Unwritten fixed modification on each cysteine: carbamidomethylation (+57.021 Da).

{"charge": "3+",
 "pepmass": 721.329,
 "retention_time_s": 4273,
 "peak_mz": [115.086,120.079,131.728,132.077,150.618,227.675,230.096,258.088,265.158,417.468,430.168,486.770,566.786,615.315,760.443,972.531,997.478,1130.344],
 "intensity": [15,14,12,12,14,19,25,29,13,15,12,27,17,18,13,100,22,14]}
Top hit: ENWCTIEPCPDAASLLASK 0.90
Calculated mass: 2160.9820 Da
Explained intensity: 61%
Protein match: A-kinase anchor protein 13 (AKAP13, Q12802)
Location: 1391-1409
Species: Homo sapiens
Order not shown by the fragments: E1-W3, C4-E7, P10-D11, A12-K19
Annotated peaks: 972.531 = y10, 258.088 = int PC, 486.770 = y10^2, 230.096 = int PC-28, 615.315 = y12^2, 566.786 = y11^2, 760.443 = y8, 430.168 = b3

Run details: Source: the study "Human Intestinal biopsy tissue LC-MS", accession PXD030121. The sample was obtained from Homo sapiens. Sample details: material: colon biopsy tissue; clinical group: severe ulcerative colitis; treatment: none (no infliximab history). Digest: trypsin. Setup: Orbitrap Exploris 480, HCD.